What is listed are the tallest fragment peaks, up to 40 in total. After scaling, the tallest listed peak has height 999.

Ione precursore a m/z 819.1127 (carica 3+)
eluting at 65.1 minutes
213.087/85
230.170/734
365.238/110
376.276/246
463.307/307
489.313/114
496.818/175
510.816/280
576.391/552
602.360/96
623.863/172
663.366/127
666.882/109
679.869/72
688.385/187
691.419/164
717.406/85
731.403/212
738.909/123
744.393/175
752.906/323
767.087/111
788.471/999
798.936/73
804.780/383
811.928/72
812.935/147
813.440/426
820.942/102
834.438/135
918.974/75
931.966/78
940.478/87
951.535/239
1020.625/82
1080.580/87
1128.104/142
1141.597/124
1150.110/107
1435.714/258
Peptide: [+229.1629]-DQIIFMVGRGYASPDLSK[+229.1629]
P(correct): 0.80
Fragment ions:
230.17: cleaved tag
376.28: y_1
463.31: y_2
576.39: y_3
691.42: y_4
731.40: y_12-NH3^2
788.47: y_5
813.44: prec-NH3^3
834.44: b_13^2
931.97: b_15-NH3^2
940.48: b_15^2

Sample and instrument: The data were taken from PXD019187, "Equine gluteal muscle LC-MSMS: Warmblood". The sample under study is from Equus caballus. Recorded for this sample: strain: Warmblood; material: gluteus medius muscle; mixed groups: myofibrillar myopathy and control horses in one TMT10 set; extract: RIPA buffer protein extract, tryptic peptides. The protein sample was treated with trypsin for digestion. The instrument in this experiment was Q Exactive HF.